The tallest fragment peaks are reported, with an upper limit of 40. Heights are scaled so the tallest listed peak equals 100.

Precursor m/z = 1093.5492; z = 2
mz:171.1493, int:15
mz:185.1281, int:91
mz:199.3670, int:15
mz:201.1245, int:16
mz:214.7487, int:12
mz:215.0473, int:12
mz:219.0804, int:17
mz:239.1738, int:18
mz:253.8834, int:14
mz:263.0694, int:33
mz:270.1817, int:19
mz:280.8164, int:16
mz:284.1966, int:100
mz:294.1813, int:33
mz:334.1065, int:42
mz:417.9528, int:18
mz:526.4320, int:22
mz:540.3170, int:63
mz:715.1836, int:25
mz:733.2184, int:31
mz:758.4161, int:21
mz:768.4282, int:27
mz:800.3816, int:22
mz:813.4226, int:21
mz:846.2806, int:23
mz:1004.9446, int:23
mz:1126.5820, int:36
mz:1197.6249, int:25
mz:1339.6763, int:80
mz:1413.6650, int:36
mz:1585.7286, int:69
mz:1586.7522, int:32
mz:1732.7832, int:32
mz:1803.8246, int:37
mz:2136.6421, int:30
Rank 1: IAVVAM(+15.99)DGSEASEAALDFFVK (confidence 90%)
Precursor mass error: +10.3 ppm
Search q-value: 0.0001
Residues whose order the peaks leave open: I1-A2, D7-G8, S9-E10, S12-A15, L16-D17, F18-K21
Annotated peaks: {"b2": 185.1281, "internal AM(+15.99)": 219.0804, "internal M(+15.99)D": 263.0694, "internal AVV": 270.1817, "b3": 284.1966, "internal AM(+15.99)D": 334.1065, "y4": 540.3170, "y6": 768.4282, "y10": 1126.5820, "y11": 1197.6249, "y13": 1413.6650, "y15": 1585.7286, "y16": 1732.7832, "y17": 1803.8246}

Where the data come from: Sample species: Mytilus edulis. Digestive gland mitochondria; Pro-Q Diamond phosphoprotein enrichment; short SDS-PAGE, in-gel reduction, alkylation, trypsin digestion, StageTip cleanup; nano-LC reversed phase ESI-MS/MS on Q Exactive Plus, label-free. Recorded for this sample: material: digestive gland mitochondria; extract: phosphoprotein enrichment; treatment: normoxic control. The digestion used trypsin.